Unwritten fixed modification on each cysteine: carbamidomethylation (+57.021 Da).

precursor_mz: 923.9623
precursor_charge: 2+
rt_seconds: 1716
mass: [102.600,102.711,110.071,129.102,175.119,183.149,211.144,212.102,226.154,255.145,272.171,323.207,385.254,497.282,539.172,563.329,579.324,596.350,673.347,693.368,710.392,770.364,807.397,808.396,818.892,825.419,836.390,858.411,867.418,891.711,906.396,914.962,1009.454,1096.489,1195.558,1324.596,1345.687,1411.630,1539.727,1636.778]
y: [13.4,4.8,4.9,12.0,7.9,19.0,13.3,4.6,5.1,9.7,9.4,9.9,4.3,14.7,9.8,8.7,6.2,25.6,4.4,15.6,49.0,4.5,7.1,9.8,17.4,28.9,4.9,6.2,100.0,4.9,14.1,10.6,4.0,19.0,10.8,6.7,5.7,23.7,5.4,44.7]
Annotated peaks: y_1 (175.119), a_2 (183.149), b_2 (211.144), internal-PK (226.154), internal-PPK (323.207), y_4 (563.329), y_13^2 (770.364), y_6 (807.397), y_14^2 (818.892), y_15-H2O^2 (858.411), y_15^2 (867.418), prec-H2O^2 (914.962), y_8 (1009.454), y_9 (1096.489), y_10 (1195.558), y_11 (1324.596), y_12 (1411.630), y_13 (1539.727), y_14 (1636.778)
Proposed peptide: LPPKSEVSSDEDIQFR
Confidence in the match: very strong, 99%
Not ruled out: -
PTMs: none
Formula: C80H127N21O29
Mass error: -0.4 ppm
Explained intensity: 56%
Cleavages seen: 11 of 15
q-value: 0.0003
Protein's organism: Homo sapiens
Observed mass: 1845.910 Da

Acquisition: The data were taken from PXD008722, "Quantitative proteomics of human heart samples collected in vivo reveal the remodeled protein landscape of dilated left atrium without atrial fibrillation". Taxon: Homo sapiens. The sample: material: right atrium biopsy; clinical group: mitral valve regurgitation; fraction: 8. The peptides come from proteins digested with trypsin. Spectra were recorded on Q Exactive using HCD fragmentation.